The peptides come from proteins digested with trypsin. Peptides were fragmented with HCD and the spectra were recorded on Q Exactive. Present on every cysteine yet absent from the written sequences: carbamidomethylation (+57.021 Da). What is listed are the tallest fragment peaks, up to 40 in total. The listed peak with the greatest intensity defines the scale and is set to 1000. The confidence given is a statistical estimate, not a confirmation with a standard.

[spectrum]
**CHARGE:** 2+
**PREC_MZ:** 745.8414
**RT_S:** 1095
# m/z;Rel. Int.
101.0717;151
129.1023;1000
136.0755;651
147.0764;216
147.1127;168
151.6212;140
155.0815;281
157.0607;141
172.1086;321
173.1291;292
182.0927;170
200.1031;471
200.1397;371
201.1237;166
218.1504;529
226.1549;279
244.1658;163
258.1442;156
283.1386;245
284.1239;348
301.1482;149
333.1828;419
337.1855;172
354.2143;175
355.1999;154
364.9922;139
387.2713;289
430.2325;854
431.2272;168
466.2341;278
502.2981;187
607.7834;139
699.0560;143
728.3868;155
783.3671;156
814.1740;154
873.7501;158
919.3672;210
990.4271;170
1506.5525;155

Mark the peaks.
101.0717 (a1) | 129.1023 (y1-H2O) | 147.1127 (y1) | 172.1086 (a2) | 182.0927 (b2-H2O) | 200.1031 (b2) | 200.1397 (y2-H2O) | 201.1237 (y2-NH3) | 218.1504 (y2) | 283.1386 (b3-H2O) | 284.1239 (b3-NH3) | 301.1482 (b3) | 333.1828 (y3) | 430.2325 (y4) | 919.3672 (y8) | 990.4271 (y9)

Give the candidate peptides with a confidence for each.
QATVTAMDQDPDAK - 99%

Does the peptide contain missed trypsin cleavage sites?
No missed sites.